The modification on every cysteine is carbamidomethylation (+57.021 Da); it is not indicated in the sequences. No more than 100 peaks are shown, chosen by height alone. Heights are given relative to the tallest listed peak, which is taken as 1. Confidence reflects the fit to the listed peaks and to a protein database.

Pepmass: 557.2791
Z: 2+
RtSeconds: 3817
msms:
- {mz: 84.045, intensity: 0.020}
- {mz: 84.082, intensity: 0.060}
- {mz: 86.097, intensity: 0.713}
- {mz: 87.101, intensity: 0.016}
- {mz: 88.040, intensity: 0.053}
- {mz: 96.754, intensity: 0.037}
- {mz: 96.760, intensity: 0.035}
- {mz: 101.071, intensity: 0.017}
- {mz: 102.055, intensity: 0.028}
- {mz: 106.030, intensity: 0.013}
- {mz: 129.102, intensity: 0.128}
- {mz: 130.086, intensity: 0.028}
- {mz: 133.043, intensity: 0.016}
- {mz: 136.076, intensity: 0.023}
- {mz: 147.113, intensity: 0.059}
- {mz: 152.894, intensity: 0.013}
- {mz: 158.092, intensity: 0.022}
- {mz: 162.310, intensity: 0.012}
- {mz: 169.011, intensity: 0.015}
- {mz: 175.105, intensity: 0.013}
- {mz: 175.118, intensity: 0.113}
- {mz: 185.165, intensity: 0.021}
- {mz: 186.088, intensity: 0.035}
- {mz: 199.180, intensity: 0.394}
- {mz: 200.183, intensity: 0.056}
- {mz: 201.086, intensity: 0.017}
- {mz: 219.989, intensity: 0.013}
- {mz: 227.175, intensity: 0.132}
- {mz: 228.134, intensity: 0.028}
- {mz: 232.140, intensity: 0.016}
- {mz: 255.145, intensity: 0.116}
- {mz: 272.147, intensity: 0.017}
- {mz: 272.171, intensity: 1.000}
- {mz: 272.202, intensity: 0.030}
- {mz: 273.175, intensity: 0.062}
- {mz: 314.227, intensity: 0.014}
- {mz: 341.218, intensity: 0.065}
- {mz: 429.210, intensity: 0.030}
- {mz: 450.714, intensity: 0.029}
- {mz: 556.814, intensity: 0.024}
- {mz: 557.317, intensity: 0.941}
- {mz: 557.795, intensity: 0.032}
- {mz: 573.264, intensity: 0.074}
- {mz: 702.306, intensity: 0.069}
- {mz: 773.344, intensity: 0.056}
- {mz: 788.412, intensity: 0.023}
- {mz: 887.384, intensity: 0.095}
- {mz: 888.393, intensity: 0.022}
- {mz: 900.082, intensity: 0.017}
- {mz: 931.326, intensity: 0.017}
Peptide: IINAEGEDPR
Match probability: 99%
Calculated mass: 1112.5462 Da; Matched intensity: 65%; Bond coverage: 6 of 9; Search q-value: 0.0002; Protein: 26S proteasome regulatory subunit 7 (TRIADDRAFT_37893, B3S088); Protein positions: 102-111; Residues the ladder does not order: G6-D8
Peak identities:
* 272.171 = y_2
* 86.097 = immonium L/I
* 199.180 = a_2
* 227.175 = b_2
* 255.145 = y_2-NH3
* 175.118 = y_1
* 887.384 = y_8
* 573.264 = y_5
* 702.306 = y_6
* 341.218 = b_3
* 273.175 = y_2 13C
* 773.344 = y_7
* 200.183 = a_2 13C
* 88.040 = immonium D
* 186.088 = int NA
* 228.134 = int IN
* 102.055 = immonium E
* 158.092 = y_1-NH3
* 888.393 = y_8 13C
* 84.045 = immonium E-H2O
* 201.086 = int AE
* 87.101 = immonium L/I 13C

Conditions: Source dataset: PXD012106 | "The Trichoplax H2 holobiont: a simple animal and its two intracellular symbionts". Biological source: Trichoplax sp. H2. The proteins underwent trypsin digestion. Tandem mass spectra were obtained on Q Exactive by means of HCD fragmentation.